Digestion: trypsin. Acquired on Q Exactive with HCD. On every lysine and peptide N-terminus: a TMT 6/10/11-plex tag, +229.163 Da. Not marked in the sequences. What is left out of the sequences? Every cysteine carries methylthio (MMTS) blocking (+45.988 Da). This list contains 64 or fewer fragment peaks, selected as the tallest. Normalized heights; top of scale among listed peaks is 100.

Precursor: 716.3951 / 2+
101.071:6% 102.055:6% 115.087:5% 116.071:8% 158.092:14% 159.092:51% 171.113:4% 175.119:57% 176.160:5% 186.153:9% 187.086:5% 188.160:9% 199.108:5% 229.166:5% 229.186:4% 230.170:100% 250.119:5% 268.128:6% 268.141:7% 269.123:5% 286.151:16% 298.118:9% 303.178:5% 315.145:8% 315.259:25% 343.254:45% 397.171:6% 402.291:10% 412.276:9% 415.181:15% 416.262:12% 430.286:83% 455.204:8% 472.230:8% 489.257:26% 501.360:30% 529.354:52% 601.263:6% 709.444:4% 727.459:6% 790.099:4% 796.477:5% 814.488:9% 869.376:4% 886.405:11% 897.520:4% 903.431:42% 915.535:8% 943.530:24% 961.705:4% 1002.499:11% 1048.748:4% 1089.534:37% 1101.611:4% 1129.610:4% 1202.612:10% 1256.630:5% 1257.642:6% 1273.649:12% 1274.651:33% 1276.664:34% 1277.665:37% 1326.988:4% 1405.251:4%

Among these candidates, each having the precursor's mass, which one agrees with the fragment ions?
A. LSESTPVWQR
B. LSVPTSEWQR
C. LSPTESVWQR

B, peptide LSVPTSEWQR. Series b and y, matched ions: 9 for A, 13 for B and 9 for C.

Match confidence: almost certain, 99%
Fragment annotation:
imm(Q) 101.071
imm(E) 102.055
y1-NH3 158.092
imm(W) 159.092
internal-PT-CO 171.113
y1 175.119
internal-PT 199.108
cleaved tag 230.170
y2-NH3 286.151
y2 303.178
internal-WQ 315.145
a1 315.259
b1 343.254
a2 402.291
b2-H2O 412.276
internal-PTSE 415.181
b2 430.286
y3-NH3 472.230
y3 489.257
a3 501.360
b3 529.354
internal-PTSEW 601.263
b5-H2O 709.444
b5 727.459
b6-H2O 796.477
b6 814.488
y7-NH3 886.405
y7 903.431
a7 915.535
b7 943.530
y8 1002.499
y9 1089.534
a8 1101.611
b8 1129.610